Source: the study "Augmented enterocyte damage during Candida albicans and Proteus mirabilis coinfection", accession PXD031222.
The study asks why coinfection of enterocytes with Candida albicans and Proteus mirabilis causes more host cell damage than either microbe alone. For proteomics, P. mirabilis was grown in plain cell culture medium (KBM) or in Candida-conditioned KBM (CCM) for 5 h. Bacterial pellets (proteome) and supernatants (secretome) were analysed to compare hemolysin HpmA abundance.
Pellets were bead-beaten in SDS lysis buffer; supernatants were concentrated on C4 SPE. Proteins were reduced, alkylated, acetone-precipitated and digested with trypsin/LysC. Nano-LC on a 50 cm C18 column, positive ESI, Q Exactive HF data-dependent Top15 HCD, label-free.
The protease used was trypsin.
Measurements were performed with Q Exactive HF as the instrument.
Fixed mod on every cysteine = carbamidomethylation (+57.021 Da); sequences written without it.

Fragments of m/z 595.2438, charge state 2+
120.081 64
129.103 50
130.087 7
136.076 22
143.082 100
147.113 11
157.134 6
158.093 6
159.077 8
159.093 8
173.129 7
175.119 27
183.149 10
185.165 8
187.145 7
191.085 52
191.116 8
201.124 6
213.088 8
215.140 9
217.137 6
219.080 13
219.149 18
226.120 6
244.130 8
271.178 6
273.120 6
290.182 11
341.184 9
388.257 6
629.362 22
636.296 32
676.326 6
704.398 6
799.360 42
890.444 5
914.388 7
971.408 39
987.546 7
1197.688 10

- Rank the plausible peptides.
  SMGDYGCMLR
Chance of being right: 0.99

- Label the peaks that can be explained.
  {"Y immonium": 136.076, "y1-NH3": 158.093, "y1": 175.119, "a2": 191.085, "b2": 219.080, "y2-NH3": 271.178, "y5": 636.296, "y6": 799.360, "y7": 914.388, "y8": 971.408}